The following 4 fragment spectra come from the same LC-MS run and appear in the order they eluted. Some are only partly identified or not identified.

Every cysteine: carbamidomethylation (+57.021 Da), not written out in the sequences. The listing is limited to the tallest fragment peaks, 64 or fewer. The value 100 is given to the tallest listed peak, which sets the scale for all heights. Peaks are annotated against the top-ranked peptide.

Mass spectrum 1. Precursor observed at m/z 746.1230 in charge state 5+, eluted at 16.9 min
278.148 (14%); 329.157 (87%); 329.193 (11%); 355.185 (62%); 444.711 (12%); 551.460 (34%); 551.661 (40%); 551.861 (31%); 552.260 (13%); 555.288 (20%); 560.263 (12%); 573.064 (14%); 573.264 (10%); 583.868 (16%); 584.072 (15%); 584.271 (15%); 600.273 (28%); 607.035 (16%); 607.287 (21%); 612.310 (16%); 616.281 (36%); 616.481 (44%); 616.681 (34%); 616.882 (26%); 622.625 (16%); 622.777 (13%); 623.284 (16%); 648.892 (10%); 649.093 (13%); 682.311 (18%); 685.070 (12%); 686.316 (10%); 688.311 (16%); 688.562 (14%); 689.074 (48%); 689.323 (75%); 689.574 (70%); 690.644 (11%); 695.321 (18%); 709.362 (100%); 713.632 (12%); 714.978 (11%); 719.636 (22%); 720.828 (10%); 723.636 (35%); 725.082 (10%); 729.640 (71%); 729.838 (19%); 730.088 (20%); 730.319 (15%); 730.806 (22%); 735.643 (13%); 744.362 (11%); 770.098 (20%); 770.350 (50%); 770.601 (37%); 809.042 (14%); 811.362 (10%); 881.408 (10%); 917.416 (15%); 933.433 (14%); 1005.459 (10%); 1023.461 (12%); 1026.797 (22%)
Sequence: unknown

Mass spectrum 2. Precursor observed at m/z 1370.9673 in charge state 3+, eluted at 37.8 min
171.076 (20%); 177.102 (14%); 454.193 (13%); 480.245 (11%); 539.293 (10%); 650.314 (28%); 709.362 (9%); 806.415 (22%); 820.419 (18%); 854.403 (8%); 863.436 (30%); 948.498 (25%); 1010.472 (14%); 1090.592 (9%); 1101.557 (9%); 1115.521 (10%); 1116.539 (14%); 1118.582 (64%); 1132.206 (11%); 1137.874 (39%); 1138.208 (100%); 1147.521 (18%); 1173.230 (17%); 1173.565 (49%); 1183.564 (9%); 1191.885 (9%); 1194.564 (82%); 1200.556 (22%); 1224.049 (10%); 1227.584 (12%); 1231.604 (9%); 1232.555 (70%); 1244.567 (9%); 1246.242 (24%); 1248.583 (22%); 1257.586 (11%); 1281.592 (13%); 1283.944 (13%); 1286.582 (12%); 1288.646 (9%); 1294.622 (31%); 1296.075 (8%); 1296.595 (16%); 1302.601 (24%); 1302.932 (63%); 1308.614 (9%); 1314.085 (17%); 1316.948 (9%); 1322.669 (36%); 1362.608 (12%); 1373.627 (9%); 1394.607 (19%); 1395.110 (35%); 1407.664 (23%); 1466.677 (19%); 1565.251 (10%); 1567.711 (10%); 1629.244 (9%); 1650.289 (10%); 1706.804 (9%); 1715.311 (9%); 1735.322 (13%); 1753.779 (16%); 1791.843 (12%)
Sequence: unidentified

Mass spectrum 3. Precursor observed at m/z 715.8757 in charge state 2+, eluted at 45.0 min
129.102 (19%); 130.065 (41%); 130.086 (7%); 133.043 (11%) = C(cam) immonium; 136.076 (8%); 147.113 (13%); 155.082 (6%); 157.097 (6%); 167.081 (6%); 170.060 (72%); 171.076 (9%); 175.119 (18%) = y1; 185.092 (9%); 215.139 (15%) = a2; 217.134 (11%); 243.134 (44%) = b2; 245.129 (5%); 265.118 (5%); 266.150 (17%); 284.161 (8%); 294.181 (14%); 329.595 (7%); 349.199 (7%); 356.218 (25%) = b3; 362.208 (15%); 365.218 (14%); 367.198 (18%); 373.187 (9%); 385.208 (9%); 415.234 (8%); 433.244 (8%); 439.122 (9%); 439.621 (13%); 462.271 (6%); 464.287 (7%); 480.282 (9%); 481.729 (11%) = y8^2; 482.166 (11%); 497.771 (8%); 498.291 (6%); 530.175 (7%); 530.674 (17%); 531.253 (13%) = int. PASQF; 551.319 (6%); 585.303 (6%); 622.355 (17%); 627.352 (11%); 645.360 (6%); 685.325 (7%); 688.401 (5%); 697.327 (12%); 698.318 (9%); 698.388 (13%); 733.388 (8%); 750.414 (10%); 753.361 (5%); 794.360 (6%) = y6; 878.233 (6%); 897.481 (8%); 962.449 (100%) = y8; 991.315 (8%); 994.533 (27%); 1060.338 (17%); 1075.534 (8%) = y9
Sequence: LEIIPASQFCPR
Reliability: moderate

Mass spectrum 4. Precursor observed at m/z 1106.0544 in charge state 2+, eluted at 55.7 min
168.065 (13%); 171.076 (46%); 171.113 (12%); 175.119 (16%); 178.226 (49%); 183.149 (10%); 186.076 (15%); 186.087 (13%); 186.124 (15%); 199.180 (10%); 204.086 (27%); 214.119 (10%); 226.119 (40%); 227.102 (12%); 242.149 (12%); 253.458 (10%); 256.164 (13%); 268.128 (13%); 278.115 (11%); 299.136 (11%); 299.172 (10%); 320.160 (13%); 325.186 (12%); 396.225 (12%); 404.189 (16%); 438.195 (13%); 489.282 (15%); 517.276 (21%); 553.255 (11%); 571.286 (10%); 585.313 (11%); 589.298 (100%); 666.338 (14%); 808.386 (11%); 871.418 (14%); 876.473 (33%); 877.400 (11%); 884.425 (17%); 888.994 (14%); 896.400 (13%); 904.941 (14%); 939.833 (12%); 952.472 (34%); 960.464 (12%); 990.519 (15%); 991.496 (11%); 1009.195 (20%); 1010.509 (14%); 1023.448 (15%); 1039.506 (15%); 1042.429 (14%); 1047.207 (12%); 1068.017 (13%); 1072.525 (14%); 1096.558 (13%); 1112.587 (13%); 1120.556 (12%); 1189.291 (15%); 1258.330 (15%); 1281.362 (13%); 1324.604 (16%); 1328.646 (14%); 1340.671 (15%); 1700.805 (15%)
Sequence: unknown

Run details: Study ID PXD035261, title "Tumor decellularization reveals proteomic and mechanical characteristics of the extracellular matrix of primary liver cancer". The origin of the sample is Homo sapiens. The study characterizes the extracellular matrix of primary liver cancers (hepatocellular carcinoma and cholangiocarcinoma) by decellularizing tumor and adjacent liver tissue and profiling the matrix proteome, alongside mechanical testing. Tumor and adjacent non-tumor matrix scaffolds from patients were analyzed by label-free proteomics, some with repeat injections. The protein sample was treated with trypsin for digestion. MS/MS on Orbitrap Fusion Lumos, fragmentation by HCD.